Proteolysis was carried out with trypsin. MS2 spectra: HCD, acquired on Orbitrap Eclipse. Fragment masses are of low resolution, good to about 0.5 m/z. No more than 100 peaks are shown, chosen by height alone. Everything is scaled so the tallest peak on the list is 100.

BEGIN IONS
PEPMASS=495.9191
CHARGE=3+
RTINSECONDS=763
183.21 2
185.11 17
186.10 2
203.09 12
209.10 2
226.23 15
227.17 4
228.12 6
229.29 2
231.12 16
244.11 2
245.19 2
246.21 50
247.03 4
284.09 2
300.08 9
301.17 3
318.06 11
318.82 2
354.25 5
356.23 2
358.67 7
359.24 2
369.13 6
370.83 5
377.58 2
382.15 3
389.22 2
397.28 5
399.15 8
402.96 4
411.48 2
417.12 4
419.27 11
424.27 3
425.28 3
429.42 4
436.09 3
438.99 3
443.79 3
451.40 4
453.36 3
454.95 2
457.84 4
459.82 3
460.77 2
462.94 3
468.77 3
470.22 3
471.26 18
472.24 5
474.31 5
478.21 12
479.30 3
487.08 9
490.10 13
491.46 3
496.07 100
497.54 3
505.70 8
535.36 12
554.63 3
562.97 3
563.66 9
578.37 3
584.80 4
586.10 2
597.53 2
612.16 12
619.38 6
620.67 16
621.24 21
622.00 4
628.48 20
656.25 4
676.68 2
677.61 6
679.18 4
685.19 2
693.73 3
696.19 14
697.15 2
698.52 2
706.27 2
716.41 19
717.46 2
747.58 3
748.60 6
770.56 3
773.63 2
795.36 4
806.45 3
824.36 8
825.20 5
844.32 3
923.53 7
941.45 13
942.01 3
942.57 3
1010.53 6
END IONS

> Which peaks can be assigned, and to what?
246.21 is y2 +VK | 619.38 is y5 +EED | 716.41 is y6 +P | 358.67 is y6^2 | 941.45 is y8 +PK | 471.26 is y8^2 | 535.36 is y9^2 +K | 584.80 is y10^2 +V | 628.48 is y11^2 +S | 419.27 is y11^3 | 457.84 is y12^3 +D | 231.12 is b2 +DD | 318.06 is b3 +S | 417.12 is b4 +V | 621.24 is b11^2 | 923.53 is y8-H2O | 300.08 is b3-H2O | 399.15 is b4-H2O | 203.09 is a2 | 717.46 is y6+i

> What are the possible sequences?
DDSVKPKPEEDVK [0.99]

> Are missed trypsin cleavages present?
It has none.

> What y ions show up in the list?
y2, y5, y6, y8, y9, y10, y11 and y12.

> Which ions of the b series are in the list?
b2, b3, b4 and b11.